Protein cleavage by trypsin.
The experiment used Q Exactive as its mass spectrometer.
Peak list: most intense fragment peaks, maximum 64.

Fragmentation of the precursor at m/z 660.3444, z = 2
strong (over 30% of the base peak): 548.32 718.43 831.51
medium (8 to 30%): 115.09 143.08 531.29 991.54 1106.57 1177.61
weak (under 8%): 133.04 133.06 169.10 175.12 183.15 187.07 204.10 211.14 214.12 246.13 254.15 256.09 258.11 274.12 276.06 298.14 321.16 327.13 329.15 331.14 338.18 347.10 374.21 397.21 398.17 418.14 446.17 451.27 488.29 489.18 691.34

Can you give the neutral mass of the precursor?
Applying (m/z − 1.00728) × 2 yields 1318.674 Da.

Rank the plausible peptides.
1) AAADC[+57.0215]IGIPLYR (firm)

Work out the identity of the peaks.
y6+ (718.43); y4+ (548.32); y7+ (831.51); y8+ (991.54); y9+ (1106.57); b2+ (143.08); y4-NH3+ (531.29); y10+ (1177.61); a2+ (115.09); int. ADC[+57.0215] (347.10); y1+ (175.12); int. DC[+57.0215] (276.06); b4+ (329.15); int. C[+57.0215]I-CO (246.13); y2-NH3+ (321.16); imm C(cam) (133.04); b3+ (214.12); int. AAD (258.11); int. IP (211.14); int. C[+57.0215]IG (331.14); b5+ (489.18); int. AADC[+57.0215] (418.14); int. C[+57.0215]I (274.12); y2+ (338.18); int. DC[+57.0215]IG (446.17); int. IP-CO (183.15); int. PLY (374.21); int. AD (187.07); y3+ (451.27)

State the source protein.
Enolase (eno, A0AAE6M6D2, Treponema phagedenis), residues 121 to 132.

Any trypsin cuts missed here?
No site was missed.

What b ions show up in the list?
b2, b3, b4 and b5.

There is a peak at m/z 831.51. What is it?
m/z 831.51 is assigned as y7+, that is, the last 7 residues (IGIPLYR), charge 1+.